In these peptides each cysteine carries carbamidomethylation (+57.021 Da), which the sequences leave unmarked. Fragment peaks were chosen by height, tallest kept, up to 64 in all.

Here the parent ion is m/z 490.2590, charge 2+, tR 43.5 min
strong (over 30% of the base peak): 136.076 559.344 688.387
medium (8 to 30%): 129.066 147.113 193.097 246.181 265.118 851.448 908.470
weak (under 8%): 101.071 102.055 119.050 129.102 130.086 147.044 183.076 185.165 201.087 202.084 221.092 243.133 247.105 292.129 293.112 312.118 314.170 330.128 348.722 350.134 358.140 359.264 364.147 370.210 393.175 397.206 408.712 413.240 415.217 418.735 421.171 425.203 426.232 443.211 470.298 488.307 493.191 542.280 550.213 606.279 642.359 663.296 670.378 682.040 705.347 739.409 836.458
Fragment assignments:
| m/z | ion |
|---|---|
| 101.071 | a2 |
| 102.055 | imm E |
| 129.066 | b2 |
| 129.102 | y1-H2O |
| 130.086 | y1-NH3 |
| 136.076 | imm Y |
| 147.113 | y1 |
| 183.076 | internal-EA-H2O |
| 193.097 | internal-GY-CO |
| 201.087 | internal-EA |
| 221.092 | internal-GY |
| 243.133 | internal-EL |
| 246.181 | y2 |
| 265.118 | internal-YE-CO |
| 292.129 | b3 |
| 293.112 | internal-YE |
| 312.118 | internal-EAE-H2O |
| 314.170 | internal-AEL |
| 330.128 | internal-EAE |
| 350.134 | internal-GYE |
| 359.264 | y3 |
| 364.147 | internal-YEA |
| 393.175 | a4 |
| 413.240 | internal-AELV |
| 421.171 | b4 |
| 426.232 | y7 2+ |
| 443.211 | internal-EAEL |
| 470.298 | y4-H2O |
| 488.307 | y4 |
| 493.191 | internal-YEAE |
| 559.344 | y5 |
| 670.378 | y6-H2O |
| 688.387 | y6 |
| 851.448 | y7 |
| 908.470 | y8 |
Peptide matches:
1. AGYEAELVK (0.99)
Modified residues: none | Calculated monoisotopic mass: 978.5022 Da | Bonds covered: 8 of 8 | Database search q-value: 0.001 | Specificity: one end was not made by the enzyme

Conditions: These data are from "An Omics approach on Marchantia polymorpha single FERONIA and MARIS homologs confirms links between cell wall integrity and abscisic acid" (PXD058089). This one is from Marchantia polymorpha. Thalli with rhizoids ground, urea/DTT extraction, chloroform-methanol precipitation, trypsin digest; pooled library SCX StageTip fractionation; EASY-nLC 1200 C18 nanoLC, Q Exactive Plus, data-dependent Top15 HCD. Sample conditions: run type: fraction series; material: thallus with rhizoids; pooled conditions: Tak-1, Tak-2, Mpfer-1, Mpmri-1; extract: strong cation exchange fractionation; fraction: SCX fraction 5. Peptides were generated by digestion with trypsin. Spectra from Q Exactive Plus, fragmentation method HCD.